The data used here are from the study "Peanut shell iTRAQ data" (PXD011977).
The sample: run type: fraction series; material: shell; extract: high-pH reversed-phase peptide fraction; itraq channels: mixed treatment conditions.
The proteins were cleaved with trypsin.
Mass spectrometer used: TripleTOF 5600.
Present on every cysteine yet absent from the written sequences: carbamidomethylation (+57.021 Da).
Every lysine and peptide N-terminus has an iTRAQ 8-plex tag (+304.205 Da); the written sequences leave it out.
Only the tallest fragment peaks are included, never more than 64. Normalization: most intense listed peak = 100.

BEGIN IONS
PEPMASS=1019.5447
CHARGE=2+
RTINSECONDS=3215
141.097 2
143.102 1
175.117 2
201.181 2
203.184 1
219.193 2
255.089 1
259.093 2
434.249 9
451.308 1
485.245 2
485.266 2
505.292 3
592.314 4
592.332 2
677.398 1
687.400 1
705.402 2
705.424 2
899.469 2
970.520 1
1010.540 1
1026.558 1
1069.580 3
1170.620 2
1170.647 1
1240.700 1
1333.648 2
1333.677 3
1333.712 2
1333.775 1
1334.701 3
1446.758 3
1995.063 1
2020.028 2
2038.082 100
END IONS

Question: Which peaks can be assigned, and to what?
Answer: 175.117 = y1, 434.249 = b1, 485.245 = y3, 505.292 = b2, 592.332 = b3, 687.400 = b4-H2O, 705.402 = b4, 899.469 = y7, 1010.540 = precursor-H2O++, 1026.558 = b7, 1069.580 = y9, 1170.620 = y10, 1333.677 = y11, 1446.758 = y12, 2038.082 = precursor

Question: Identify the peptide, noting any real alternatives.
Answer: EASIYTGITLAEYFR
Confidence: very high, 99%
Lower-ranked matches: none

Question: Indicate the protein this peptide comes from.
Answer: V-type proton ATPase catalytic subunit A (Ahy_A04g021649, A0A445DLJ6), residues 411 to 425.